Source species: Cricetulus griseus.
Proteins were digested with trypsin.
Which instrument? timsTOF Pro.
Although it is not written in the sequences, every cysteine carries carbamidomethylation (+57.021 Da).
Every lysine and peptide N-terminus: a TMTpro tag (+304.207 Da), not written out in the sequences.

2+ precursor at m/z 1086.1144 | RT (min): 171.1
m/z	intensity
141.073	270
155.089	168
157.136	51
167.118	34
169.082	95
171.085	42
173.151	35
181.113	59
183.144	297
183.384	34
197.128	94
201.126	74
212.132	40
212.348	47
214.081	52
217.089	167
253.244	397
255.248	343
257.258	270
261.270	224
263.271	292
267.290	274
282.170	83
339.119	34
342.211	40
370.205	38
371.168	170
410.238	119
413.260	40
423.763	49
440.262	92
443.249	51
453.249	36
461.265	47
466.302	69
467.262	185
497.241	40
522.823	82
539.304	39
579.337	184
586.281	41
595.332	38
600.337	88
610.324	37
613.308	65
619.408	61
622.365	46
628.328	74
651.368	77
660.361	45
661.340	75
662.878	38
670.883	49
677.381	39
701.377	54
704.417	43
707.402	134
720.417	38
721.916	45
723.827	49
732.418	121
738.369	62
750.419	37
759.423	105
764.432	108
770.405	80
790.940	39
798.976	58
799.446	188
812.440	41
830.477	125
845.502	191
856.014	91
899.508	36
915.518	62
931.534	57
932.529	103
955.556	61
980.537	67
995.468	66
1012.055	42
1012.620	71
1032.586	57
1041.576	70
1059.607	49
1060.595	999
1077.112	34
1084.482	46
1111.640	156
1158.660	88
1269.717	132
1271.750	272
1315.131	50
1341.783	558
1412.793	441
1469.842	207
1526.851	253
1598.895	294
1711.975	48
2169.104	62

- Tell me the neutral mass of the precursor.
  First m/z − 1.00728, then × 2: 2170.214 Da.

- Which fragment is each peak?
  461.265 y4 | 759.423 y8 | 830.477 y9 | 1111.640 y12 | 732.418 b4 | 845.502 b5 | 932.529 b6 | 1060.595 b7 | 1341.783 b10 | 1412.793 b11 | 1469.842 b12 | 1526.851 b13 | 443.249 y4-H2O | 812.440 y9-H2O | 915.518 b6-NH3 | 1077.112 p-H2O^2+ | 410.238 int QPLA | 467.262 int PLAAGG

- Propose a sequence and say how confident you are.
  VQAELSQPLAAGGAISELL (confident)